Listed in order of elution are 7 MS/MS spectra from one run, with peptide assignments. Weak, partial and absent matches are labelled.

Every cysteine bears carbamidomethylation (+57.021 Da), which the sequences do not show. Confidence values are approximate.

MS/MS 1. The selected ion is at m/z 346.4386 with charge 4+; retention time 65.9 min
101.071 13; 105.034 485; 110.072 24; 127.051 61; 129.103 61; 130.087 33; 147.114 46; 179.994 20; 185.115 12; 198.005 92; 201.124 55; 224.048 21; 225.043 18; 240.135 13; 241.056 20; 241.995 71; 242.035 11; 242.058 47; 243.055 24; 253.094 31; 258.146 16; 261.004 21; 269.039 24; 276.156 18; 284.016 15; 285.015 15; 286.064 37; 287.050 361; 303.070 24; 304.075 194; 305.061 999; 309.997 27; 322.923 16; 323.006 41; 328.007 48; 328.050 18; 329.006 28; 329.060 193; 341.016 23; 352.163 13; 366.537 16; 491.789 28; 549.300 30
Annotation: y1 = 147.114, y2 = 276.156, y8++ = 491.789, y9++ = 549.300, y9+++ = 366.537, y1-H2O = 129.103, y1-NH3 = 130.087, a3 = 258.146, imm(Q) = 101.071, imm(H) = 110.072
Rank 1: GDIDHVKQTLEK, very likely
Modifications: none
Elemental formula: C59H99N17O21

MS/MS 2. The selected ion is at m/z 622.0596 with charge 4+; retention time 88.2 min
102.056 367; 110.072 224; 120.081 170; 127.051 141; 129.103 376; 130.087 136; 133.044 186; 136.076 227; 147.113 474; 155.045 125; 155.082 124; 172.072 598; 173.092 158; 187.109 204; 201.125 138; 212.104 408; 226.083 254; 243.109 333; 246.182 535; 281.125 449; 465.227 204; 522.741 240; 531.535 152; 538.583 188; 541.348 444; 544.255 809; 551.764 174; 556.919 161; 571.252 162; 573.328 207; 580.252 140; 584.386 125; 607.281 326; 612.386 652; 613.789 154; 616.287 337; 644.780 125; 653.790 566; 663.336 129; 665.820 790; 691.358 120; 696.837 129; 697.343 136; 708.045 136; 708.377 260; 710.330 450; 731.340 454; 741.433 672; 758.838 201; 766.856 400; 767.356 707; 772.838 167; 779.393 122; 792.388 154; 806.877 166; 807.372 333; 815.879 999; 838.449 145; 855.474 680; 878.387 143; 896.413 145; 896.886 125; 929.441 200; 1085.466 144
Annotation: y1 = 147.113, y7 = 792.388, y8 = 929.441, y8++ = 465.227, y9++ = 522.741, y10++ = 580.252, y11++ = 653.790, y12++ = 710.330, y13++ = 767.356, y14++ = 815.879, y14+++ = 544.255, b5 = 541.348, b6 = 612.386, b7 = 741.433, b8 = 855.474, y1-H2O = 129.103, y1-NH3 = 130.087, y10-H2O++ = 571.252, y11-H2O++ = 644.780, y13-NH3++ = 758.838, y14-H2O++ = 806.877, y14-NH3++ = 807.372, b8-NH3 = 838.449, a6 = 584.386, internal-AT-H2O = 155.082, internal-AT = 173.092, internal-NP = 212.104, imm(E) = 102.056, imm(H) = 110.072, imm(F) = 120.081
Rank 1: VRATLAENPNLFDDHEEGRSSK, near certain
Modifications: none
Elemental formula: C104H165N33O38

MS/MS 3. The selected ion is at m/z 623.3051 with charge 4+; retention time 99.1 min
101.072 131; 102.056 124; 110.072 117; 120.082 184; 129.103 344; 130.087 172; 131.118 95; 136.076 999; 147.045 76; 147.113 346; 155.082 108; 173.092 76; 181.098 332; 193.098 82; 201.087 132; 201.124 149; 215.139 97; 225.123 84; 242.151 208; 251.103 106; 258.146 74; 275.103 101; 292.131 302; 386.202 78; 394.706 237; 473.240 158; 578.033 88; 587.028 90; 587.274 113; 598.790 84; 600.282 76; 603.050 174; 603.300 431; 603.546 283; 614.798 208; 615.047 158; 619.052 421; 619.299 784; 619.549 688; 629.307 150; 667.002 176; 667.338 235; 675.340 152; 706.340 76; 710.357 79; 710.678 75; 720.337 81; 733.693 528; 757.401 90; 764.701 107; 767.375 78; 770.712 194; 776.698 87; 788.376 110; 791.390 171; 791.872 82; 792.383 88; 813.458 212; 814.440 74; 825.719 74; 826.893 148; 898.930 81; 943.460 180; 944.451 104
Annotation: y1 = 147.113, y6++ = 394.706, y16++ = 943.460, y16+++ = 629.307, y17+++ = 667.002, y19+++ = 733.693, b2 = 292.131, y1-H2O = 129.103, y1-NH3 = 130.087, y2-NH3 = 258.146, y3-NH3 = 386.202, b2-NH3 = 275.103, precursor-NH3++++ = 619.052, imm(Q) = 101.072, imm(E) = 102.056, imm(Y) = 136.076, precursor-NH3++++ isotope = 619.299, precursor-NH3++++ 2nd isotope = 619.549, y17+++ isotope = 667.338
Rank 1: YQAEIPDRLVEGESDNRN[+0.9840]QQK, toss-up; else YQAEIPDRLVEGESDN[+0.9840]RNQQK, long shot; else YQAEIPDRLVEGESDNRNQQ[+0.9840]K, long shot; else YQAEIPDRLVEGESDNRNQ[+0.9840]QK, long shot
Positional isomers that this scan does not fully resolve.

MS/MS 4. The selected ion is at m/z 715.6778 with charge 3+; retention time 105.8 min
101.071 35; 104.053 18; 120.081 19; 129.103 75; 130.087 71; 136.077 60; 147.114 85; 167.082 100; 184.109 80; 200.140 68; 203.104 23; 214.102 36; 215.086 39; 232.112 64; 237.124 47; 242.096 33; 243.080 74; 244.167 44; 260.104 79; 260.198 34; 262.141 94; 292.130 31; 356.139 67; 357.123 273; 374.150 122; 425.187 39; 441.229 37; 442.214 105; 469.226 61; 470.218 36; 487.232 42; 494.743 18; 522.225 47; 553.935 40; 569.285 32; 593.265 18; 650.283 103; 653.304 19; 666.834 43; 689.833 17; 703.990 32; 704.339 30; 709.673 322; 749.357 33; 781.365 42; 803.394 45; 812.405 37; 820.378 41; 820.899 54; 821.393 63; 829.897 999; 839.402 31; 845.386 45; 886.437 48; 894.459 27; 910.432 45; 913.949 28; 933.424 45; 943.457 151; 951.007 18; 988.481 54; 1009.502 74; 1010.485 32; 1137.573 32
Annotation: y1 = 147.114, y2 = 262.141, y4 = 522.225, y5 = 593.265, y6 = 650.283, y7 = 749.357, y8 = 820.378, y10 = 988.481, y10++ = 494.743, y13++ = 666.834, y16++ = 781.365, y17++ = 829.897, y18++ = 886.437, y19++ = 943.457, b2 = 260.104, b3 = 374.150, b4 = 487.232, b17++ = 812.405, y1-H2O = 129.103, y1-NH3 = 130.087, y17-H2O++ = 820.899, y17-NH3++ = 821.393, b2-H2O = 242.096, b2-NH3 = 243.080, b3-H2O = 356.139, b3-NH3 = 357.123, b4-H2O = 469.226, b14-H2O++ = 689.833, b17-H2O++ = 803.394, b19-H2O++ = 933.424, a1 = 101.071, a2 = 232.112, precursor-H2O+++ = 709.673, imm(M) = 104.053
Rank 1: QMNIPGGDRSTPAAVGAMEDK, near certain
Modifications: none
Elemental formula: C87H145N27O32S2

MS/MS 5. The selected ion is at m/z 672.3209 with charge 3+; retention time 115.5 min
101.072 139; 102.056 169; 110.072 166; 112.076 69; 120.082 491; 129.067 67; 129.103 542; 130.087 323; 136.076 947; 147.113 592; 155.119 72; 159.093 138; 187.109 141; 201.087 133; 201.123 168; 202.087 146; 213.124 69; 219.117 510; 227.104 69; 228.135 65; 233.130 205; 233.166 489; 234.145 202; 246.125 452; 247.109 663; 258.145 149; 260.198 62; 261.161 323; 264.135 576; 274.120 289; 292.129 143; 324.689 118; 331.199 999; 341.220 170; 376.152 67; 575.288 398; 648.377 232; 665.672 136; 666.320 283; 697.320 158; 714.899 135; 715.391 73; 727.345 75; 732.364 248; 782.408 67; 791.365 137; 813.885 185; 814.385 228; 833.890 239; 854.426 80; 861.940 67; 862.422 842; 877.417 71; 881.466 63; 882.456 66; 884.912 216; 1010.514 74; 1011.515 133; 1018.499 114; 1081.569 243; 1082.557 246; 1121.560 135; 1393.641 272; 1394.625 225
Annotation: y1 = 147.113, y2 = 234.145, y3 = 331.199, y10 = 1121.560, y13++ = 732.364, y14++ = 813.885, y15++ = 862.422, b2 = 292.129, y1-H2O = 129.103, y1-NH3 = 130.087, b2-H2O = 274.120, a1 = 101.072, a2 = 264.135, precursor-H2O+++ = 666.320, imm(E) = 102.056, imm(Y) = 136.076, y14++ isotope = 814.385
Rank 1: QYPYNN[+0.9840]LYLERGGDPSK, toss-up; else QYPYN[+0.9840]NLYLERGGDPSK, toss-up
Positional isomers that this scan does not fully resolve.

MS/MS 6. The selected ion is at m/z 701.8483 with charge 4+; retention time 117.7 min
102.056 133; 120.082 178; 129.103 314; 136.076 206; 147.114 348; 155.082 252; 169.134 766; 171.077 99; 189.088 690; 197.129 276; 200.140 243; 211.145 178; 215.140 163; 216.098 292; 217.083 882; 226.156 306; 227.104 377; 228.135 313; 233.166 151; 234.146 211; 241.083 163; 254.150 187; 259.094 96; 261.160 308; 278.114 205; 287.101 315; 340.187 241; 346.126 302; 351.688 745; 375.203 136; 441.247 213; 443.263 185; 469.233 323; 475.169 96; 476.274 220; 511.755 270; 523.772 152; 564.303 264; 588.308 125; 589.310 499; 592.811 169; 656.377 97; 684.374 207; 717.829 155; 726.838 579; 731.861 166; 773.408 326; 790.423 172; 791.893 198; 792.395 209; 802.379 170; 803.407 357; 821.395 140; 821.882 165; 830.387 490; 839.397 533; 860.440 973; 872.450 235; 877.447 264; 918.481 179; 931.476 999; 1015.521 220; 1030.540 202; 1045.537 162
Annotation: y1 = 147.114, y2 = 234.146, y4 = 476.274, y6++ = 351.688, y7 = 773.408, y8 = 860.440, y9 = 931.476, y10 = 1030.540, y11++ = 564.303, y12++ = 592.811, b2 = 217.083, b3 = 346.126, b4 = 475.169, b13++ = 726.838, b16++ = 839.397, y1-H2O = 129.103, b13-H2O++ = 717.829, b16-H2O++ = 830.387, a2 = 189.088, internal-GP = 155.082, internal-PV-CO = 169.134, internal-PV = 197.129, internal-PL = 211.145, internal-PE = 227.104, internal-EE-H2O = 241.083, internal-GPV = 254.150, internal-EE = 259.094, internal-PEL = 340.187, internal-PELE = 469.233, imm(E) = 102.056
Rank 1: SEEETSPLVTHQNPAGPVASAPELESK, near certain
Modifications: none
Elemental formula: C119H190N32O46

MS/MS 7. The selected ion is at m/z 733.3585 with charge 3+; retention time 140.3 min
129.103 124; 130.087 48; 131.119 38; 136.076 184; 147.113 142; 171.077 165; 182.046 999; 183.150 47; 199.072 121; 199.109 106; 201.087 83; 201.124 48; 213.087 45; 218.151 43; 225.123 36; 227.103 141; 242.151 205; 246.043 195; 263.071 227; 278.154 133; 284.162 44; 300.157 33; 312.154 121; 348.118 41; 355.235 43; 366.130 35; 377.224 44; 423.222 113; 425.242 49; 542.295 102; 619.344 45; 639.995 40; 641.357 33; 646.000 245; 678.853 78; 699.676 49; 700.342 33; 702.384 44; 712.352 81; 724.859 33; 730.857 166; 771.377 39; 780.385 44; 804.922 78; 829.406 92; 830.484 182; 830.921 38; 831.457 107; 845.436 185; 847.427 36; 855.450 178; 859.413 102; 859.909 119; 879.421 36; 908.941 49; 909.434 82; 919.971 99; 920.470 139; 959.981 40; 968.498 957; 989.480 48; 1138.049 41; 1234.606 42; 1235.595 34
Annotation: y1 = 147.113, y2 = 278.154, y3 = 377.224, y6 = 702.384, y14++ = 804.922, y15++ = 855.450, y16++ = 919.971, y17++ = 968.498, y17+++ = 646.000, b2 = 263.071, y1-H2O = 129.103, y1-NH3 = 130.087, y17-NH3++ = 959.981, b2-CH4SO = 199.072, internal-PEVV = 425.242, y16++ isotope = 920.470
Rank 1: DM[+15.9949]PETSFTRTISNPEVVMK, very likely
Modifications: oxidation on M2
Elemental formula: C93H152N24O33S2

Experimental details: The sample was sourced from Homo sapiens. Conditions of this sample: material: colorectal tissue, microdissected cells (FFPE); clinical group: adenoma. The protease here was trypsin. Fragmentation was carried out by HCD.